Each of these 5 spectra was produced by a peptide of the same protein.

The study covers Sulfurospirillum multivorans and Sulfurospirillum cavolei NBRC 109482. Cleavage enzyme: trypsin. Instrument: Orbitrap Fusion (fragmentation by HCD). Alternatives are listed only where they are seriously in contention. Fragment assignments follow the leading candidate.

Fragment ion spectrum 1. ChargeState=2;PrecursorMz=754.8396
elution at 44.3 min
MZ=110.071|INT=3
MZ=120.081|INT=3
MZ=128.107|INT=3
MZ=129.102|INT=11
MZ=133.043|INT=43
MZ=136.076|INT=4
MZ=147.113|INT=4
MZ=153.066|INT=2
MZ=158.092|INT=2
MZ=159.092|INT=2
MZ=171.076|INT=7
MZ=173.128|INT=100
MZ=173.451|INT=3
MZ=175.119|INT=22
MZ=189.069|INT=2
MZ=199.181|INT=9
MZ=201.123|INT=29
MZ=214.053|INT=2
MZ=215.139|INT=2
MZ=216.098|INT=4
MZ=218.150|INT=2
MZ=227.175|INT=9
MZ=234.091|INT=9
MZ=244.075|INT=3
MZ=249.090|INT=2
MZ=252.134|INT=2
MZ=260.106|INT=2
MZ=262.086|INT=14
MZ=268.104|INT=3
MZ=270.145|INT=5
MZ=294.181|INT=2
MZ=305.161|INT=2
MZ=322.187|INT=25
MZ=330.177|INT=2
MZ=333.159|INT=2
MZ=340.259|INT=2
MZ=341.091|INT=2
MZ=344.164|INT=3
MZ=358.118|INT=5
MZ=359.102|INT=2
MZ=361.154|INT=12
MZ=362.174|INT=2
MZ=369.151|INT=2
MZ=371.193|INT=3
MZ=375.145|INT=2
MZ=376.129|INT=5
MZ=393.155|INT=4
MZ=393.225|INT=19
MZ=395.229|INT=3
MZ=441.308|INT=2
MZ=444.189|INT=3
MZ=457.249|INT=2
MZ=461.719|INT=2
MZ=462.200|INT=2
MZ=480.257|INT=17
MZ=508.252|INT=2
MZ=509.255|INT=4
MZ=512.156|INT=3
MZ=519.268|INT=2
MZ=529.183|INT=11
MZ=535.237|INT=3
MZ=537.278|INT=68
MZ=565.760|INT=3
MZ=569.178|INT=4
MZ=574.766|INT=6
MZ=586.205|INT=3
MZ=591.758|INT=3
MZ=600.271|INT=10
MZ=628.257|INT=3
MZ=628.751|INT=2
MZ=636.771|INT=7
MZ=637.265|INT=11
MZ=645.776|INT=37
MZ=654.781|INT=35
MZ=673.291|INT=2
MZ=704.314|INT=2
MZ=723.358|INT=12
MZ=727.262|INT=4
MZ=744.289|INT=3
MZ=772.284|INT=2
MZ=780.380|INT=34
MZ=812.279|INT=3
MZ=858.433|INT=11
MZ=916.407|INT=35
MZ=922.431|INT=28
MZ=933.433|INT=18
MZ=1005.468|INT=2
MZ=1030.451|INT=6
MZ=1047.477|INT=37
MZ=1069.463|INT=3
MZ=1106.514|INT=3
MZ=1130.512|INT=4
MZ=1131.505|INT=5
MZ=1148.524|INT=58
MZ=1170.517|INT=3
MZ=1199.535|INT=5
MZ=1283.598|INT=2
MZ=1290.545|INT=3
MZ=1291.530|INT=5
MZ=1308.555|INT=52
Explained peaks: y1+ +R at 175.119 | y2+ +F at 322.187 | y3+ +A at 393.225 | y4+ +S at 480.257 | y5+ +G at 537.278 | y6+ +W at 723.358 | y7+ +G at 780.380 | y8+ +H(ox) at 933.433 | y9+ +N at 1047.477 | y10+ +T at 1148.524 | y10++ at 574.766 | y11+ +C(cam) at 1308.555 | y11++ at 654.781 | y12++ +V at 704.314 | b2+ +TV at 201.123 | b3+ +C(cam) at 361.154 | b4+ +T at 462.200 | y1-NH3+ at 158.092 | y2-NH3+ at 305.161 | y5-H2O+ at 519.268 | y8-NH3+ at 916.407 | y9-NH3+ at 1030.451 | y10-H2O+ at 1130.512 | y10-NH3+ at 1131.505 | y10-H2O++ at 565.760 | y11-H2O+ at 1290.545 | y11-NH3+ at 1291.530 | y11-H2O++ at 645.776 | b4-H2O+ at 444.189 | a2+ at 173.128 | a3+ at 333.159 | int TN at 216.098 | int C(cam)T-CO at 234.091 | int C(cam)T-H2O at 244.075 | int VC(cam) at 260.106 | int C(cam)T at 262.086 | int NH(ox) at 268.104 | int C(cam)TN-H2O at 358.118 | int TNH(ox) at 369.151 | int C(cam)TN at 376.129 | int C(cam)TNH(ox) at 529.183 | immonium H at 110.071 | immonium F at 120.081 | immonium C(cam) at 133.043 | immonium W at 159.092
First choice: TVC(cam)TNH(ox)GWGSAFR [strong]

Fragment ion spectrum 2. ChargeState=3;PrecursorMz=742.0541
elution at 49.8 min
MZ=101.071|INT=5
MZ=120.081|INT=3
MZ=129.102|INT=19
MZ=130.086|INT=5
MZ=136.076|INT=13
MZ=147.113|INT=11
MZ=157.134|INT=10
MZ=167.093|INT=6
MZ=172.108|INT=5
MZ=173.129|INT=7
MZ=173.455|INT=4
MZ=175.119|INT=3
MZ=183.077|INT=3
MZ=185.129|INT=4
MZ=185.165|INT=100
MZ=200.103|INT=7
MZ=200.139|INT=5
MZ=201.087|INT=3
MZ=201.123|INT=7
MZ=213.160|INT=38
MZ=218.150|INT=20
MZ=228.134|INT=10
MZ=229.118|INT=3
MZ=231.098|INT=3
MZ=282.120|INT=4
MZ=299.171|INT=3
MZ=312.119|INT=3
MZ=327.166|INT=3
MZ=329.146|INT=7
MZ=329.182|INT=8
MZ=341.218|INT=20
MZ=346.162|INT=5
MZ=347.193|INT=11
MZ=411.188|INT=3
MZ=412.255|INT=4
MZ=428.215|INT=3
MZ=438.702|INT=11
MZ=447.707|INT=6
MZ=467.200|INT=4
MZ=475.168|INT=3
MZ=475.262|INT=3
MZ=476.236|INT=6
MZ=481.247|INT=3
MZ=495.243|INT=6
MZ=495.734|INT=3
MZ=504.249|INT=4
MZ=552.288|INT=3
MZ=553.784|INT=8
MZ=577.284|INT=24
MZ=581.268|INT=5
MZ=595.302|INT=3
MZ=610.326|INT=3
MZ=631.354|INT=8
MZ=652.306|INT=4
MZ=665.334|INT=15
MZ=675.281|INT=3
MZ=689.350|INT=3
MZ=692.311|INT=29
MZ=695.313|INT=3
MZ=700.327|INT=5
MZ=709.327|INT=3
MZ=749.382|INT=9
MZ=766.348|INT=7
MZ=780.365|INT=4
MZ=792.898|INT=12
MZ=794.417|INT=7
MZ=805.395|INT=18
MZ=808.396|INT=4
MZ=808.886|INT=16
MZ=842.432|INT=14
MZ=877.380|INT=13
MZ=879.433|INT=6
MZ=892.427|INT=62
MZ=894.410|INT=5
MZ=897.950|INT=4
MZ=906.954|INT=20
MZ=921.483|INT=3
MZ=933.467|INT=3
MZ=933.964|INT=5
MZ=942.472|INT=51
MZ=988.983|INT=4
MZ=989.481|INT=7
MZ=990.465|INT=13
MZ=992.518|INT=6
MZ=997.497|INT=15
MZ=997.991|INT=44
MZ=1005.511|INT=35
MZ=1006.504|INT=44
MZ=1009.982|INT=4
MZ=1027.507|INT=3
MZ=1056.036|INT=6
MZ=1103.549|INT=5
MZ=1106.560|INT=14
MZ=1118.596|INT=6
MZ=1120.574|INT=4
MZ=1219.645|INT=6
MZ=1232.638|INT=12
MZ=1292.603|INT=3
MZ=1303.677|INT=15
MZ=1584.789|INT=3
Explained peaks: y1+ +K at 147.113 | y2+ +A at 218.150 | y3+ +E at 347.193 | y4+ +E at 476.236 | y5+ +T at 577.284 | y6+ +D at 692.311 | y7+ +I at 805.395 | y8+ +S at 892.427 | y9+ +L at 1005.511 | y10+ +I at 1118.596 | y11+ +N at 1232.638 | y12+ +A at 1303.677 | y13++ +H(cam) at 749.382 | y14+ +S at 1584.789 | y14++ at 792.898 | y15++ +V at 842.432 | y16++ +E at 906.954 | y17++ +A at 942.472 | y18++ +Q at 1006.504 | y19++ +V at 1056.036 | b2+ +LV at 213.160 | b3+ +Q at 341.218 | b4+ +A at 412.255 | b8+ at 921.483 | b9+ +A at 992.518 | b10+ +N at 1106.560 | b10++ at 553.784 | b11+ +I at 1219.645 | b11++ at 610.326 | y1-H2O+ at 129.102 | y1-NH3+ at 130.086 | y2-H2O+ at 200.139 | y2-NH3+ at 201.123 | y3-H2O+ at 329.182 | y6-NH3+ at 675.281 | y16-H2O++ at 897.950 | y17-H2O++ at 933.467 | y17-NH3++ at 933.964 | y18-H2O++ at 997.497 | y18-NH3++ at 997.991 | a2+ at 185.165 | int QA-CO at 172.108 | int AE-H2O at 183.077 | int QA at 200.103 | int AE at 201.087 | int VQ at 228.134 | int EV at 229.118 | int TE at 231.098 | int SH(cam) at 282.120 | int VQA at 299.171 | int QAE at 329.146 | int VQAE at 428.215 | int SH(cam)AN at 467.200 | int DTEE at 475.168 | immonium Q at 101.071
First choice: LVQAEVSH(cam)ANILSIDTEEAK [strong]

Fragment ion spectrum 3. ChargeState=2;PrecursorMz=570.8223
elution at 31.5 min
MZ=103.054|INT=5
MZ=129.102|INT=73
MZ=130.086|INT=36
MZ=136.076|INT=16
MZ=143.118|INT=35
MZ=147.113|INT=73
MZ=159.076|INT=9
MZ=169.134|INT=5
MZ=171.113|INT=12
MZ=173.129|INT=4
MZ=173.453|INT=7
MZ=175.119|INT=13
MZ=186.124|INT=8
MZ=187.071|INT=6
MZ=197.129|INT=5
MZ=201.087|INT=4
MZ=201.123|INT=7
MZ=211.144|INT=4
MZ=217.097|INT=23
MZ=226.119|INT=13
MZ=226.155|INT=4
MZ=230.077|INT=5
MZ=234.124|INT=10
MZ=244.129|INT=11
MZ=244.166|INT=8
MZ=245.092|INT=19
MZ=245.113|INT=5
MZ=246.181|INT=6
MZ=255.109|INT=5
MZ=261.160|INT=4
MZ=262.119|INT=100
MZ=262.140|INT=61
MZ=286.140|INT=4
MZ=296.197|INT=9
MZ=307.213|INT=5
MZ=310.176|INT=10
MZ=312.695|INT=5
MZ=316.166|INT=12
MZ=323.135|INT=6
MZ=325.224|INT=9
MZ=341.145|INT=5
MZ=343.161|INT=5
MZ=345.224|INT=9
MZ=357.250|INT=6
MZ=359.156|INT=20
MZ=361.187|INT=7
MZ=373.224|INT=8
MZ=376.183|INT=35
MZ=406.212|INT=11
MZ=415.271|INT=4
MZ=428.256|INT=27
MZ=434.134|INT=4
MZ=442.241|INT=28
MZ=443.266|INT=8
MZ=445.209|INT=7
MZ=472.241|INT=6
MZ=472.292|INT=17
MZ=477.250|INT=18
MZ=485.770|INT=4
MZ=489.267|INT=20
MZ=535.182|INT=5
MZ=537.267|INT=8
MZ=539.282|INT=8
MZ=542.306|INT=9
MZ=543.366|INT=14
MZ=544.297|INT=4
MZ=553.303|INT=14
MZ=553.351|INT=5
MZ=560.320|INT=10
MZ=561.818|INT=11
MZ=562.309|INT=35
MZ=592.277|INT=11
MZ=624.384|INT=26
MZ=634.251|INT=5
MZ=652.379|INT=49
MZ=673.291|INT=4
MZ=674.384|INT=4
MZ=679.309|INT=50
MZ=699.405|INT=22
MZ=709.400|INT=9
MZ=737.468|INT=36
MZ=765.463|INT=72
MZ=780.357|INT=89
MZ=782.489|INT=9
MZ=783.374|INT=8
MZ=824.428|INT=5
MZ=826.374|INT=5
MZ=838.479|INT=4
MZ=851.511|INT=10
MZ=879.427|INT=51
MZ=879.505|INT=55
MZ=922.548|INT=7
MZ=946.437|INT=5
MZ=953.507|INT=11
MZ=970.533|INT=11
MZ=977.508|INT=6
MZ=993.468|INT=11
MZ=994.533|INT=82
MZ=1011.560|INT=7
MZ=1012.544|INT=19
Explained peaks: y1+ +K at 147.113 | y2+ +D at 262.140 | y3+ +N at 376.183 | y4+ +L at 489.267 | y6+ +PI at 699.405 | y7++ +R at 428.256 | y8+ +D at 970.533 | y8++ at 485.770 | y9++ +L at 542.306 | b2+ +GL at 171.113 | b3+ +D at 286.140 | b4+ +R at 442.241 | b6+ +PI at 652.379 | b7+ +L at 765.463 | b8+ +N at 879.505 | b9+ +D at 994.533 | y1-H2O+ at 129.102 | y1-NH3+ at 130.086 | y2-H2O+ at 244.129 | y2-NH3+ at 245.113 | y3-NH3+ at 359.156 | y4-NH3+ at 472.241 | y7-NH3+ at 838.479 | y8-NH3+ at 953.507 | b9-NH3+ at 977.508 | a2+ at 143.118 | a6+ at 624.384 | a7+ at 737.468 | a8+ at 851.511 | parent-H2O++ at 561.818 | parent-NH3++ at 562.309 | int PI at 211.144 | int ND at 230.077 | int LND at 343.161
First choice: GLDRPILNDK [very strong]

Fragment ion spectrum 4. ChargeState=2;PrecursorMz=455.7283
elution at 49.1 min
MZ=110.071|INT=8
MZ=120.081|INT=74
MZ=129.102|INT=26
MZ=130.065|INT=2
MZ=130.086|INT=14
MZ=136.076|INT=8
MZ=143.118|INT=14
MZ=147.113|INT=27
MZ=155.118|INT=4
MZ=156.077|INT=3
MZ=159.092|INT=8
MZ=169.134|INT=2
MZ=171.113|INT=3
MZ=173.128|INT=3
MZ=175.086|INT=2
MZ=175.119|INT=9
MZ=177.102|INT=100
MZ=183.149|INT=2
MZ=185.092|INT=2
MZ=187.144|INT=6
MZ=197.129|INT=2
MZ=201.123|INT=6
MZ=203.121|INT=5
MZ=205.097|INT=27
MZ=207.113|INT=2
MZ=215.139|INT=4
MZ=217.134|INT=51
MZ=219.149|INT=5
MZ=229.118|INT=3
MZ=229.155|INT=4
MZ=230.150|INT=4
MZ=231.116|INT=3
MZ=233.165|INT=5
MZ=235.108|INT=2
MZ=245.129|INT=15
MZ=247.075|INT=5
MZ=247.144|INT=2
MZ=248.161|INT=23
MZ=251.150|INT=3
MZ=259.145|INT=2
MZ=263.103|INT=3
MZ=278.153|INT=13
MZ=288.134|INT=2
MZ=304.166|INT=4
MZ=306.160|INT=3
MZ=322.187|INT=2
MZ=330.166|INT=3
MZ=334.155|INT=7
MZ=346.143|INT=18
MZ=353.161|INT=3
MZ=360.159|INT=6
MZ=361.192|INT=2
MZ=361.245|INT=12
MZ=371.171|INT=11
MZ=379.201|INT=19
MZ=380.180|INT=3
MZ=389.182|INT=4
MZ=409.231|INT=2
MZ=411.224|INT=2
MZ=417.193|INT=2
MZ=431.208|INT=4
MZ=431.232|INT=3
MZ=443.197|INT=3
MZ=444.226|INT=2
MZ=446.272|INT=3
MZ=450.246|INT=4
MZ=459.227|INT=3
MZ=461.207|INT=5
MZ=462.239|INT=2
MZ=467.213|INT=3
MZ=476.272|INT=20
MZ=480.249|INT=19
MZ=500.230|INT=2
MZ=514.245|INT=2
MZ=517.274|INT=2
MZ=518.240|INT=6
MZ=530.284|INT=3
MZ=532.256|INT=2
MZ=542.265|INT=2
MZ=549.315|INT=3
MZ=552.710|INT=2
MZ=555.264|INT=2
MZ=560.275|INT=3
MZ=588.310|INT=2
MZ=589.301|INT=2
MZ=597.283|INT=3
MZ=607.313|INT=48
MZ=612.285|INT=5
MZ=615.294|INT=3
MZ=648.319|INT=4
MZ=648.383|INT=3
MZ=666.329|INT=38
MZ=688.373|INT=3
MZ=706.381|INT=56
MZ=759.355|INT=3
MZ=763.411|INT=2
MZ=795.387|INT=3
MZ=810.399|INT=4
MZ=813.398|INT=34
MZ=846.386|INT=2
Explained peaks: y1+ +K at 147.113 | y2+ +M at 278.153 | y3+ +T at 379.201 | y4+ +T at 480.249 | y5+ +W at 666.329 | y6+ +F at 813.398 | b2+ +PF at 245.129 | b3+ +W at 431.208 | b4+ +T at 532.256 | y1-H2O+ at 129.102 | y1-NH3+ at 130.086 | y3-H2O+ at 361.192 | y4-H2O+ at 462.239 | y5-H2O+ at 648.319 | y6-H2O+ at 795.387 | b4-H2O+ at 514.245 | b5-H2O+ at 615.294 | a2+ at 217.134 | int WTT-H2O at 371.171 | int WTT at 389.182 | immonium F at 120.081 | immonium W at 159.092
First choice: PFWTTMK [very strong]

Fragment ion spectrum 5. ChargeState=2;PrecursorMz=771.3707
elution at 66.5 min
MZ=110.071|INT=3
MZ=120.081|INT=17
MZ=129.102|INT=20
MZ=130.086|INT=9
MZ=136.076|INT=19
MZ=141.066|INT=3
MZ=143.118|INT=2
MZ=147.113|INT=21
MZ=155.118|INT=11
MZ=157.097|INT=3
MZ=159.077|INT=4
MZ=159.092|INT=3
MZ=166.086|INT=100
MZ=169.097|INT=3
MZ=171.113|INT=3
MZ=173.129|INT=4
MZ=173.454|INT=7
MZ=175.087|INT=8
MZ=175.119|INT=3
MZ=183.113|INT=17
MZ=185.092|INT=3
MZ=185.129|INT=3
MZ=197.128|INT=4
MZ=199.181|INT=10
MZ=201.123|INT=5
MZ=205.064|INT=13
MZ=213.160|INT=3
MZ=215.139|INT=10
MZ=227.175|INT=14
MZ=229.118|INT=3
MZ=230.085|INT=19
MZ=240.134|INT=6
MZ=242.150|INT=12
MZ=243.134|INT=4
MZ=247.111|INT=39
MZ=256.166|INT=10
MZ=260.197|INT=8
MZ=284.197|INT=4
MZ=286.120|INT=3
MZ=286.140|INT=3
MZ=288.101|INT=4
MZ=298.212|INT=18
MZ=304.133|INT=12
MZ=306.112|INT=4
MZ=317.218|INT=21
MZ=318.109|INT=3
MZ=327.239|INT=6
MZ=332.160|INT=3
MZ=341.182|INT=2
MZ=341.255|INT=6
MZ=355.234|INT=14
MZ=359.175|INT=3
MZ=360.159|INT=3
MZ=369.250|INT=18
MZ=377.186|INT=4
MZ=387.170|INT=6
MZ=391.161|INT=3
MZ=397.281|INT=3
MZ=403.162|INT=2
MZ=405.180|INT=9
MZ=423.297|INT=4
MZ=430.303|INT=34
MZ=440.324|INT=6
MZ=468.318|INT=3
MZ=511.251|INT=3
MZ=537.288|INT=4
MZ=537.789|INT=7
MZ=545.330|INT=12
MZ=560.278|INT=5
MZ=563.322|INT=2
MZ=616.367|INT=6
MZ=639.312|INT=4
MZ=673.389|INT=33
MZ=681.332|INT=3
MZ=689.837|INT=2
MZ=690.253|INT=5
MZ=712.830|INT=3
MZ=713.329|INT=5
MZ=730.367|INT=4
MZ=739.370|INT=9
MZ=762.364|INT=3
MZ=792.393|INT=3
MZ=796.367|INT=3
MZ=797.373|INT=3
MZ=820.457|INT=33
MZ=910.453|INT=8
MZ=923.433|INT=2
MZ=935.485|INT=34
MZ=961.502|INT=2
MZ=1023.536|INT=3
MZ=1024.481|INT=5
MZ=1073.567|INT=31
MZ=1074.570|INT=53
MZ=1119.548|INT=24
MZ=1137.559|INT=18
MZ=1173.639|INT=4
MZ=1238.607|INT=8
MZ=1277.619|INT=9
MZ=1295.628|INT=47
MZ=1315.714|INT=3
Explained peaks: y1+ +K at 147.113 | y2+ +L at 260.197 | y3+ +G at 317.218 | y4+ +L at 430.303 | y5+ +D at 545.330 | y6+ +A at 616.367 | y7+ +G at 673.389 | y8+ +F at 820.457 | y9+ +D at 935.485 | y10+ +W(ox) at 1137.559 | y11+ +T at 1238.607 | y12+ +G at 1295.628 | b2+ +VM(ox) at 247.111 | b3+ +G at 304.133 | b4+ +T at 405.180 | y1-H2O+ at 129.102 | y1-NH3+ at 130.086 | y10-H2O+ at 1119.548 | y10-H2O++ at 560.278 | y12-H2O+ at 1277.619 | y12-H2O++ at 639.312 | y13-H2O++ at 712.830 | b2-CH4SO+ at 183.113 | b3-CH4SO+ at 240.134 | b3-H2O+ at 286.120 | b4-CH4SO+ at 341.182 | b4-H2O+ at 387.170 | a4+ at 377.186 | parent-CH4SO++ at 739.370 | parent-H2O++ at 762.364 | int GT-H2O at 141.066 | int LG-CO at 143.118 | int GT at 159.077 | int LG at 171.113 | int DL-CO at 201.123 | int M(ox)G at 205.064 | int DL at 229.118 | int LGL at 284.197 | int DLG at 286.140 | int M(ox)GT-H2O at 288.101 | int M(ox)GT at 306.112 | int W(ox)D at 318.109 | int DFGA at 391.161 | immonium F at 120.081 | immonium W at 159.092
First choice: VM(ox)GTW(ox)DFGADLGLK [strong]

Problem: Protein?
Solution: Aldehyde oxidoreductase (SMUL_2101, A0AA86AMD8, Sulfurospirillum multivorans).

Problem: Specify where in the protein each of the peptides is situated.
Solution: VMGTWDFGADLGLK (189-202), LVQAEVSHANILSIDTEEAK (212-231), GLDRPILNDK (263-272), PFWTTMK (461-467), TVCTNHGWGSAFR (520-532).

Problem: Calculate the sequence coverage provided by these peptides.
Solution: covered=64; length=906 residues; coverage=7%